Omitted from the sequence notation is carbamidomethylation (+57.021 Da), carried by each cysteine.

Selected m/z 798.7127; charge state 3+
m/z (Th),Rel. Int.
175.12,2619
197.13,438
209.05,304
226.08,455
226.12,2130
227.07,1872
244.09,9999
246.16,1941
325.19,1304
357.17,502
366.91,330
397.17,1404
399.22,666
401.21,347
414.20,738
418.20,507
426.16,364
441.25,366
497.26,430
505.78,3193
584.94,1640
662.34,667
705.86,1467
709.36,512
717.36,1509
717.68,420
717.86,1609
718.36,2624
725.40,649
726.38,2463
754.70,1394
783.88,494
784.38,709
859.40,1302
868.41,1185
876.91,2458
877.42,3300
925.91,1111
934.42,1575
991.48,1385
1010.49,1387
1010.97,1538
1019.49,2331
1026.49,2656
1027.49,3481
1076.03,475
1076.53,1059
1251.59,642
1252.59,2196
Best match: DQLGLDGEDQPTDERPARPER
Match probability: 99%
Mods: none; Precursor mass error: -1.9 ppm; Explained intensity: 71%; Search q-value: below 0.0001; Protein: Pseudouridine synthase (SPO2984, Q5LP66); Position in protein: 238-258; Protein's organism: Ruegeria pomeroyi; Measured neutral mass: 2393.116 Da; Order taken from the database: D1-Q2, G7-E8, P11-D13, P16-R18, P19-E20
Interpreted peaks: 244.09 -> b2, 877.42 -> y15++ iso1, 505.78 -> y8++, 718.36 -> y12-NH3++ iso1, 175.12 -> y1, 726.38 -> y12++, 876.91 -> y15++, 1019.49 -> y18++, 226.12 -> int. QP, 227.07 -> b2-NH3, 717.86 -> y12-NH3++, 934.42 -> y16++, 1010.97 -> y18-NH3++, 717.36 -> y12-H2O++, 397.17 -> b4-NH3, 1010.49 -> y18-H2O++, 868.41 -> y15-NH3++, 925.91 -> y16-NH3++, 1076.53 -> y19++ iso1, 414.20 -> b4, 784.38 -> y13++ iso1, 662.34 -> y11++, 399.22 -> int. LGLD, 725.40 -> y6, 357.17 -> b3, 783.88 -> y13++, 1076.03 -> y19++, 226.08 -> b2-H2O, 497.26 -> y8-NH3++, 717.68 -> y19+++, 441.25 -> y7++, 401.21 -> y3

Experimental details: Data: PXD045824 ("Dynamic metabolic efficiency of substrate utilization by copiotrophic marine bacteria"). Species listed for the study: Alteromonas macleodii and Ruegeria pomeroyi DSS-3. Sample details: strain: DSS-3; material: cells; medium: acetate. Peptides were produced with trypsin as the protease. Tandem mass spectra were obtained on Orbitrap Fusion.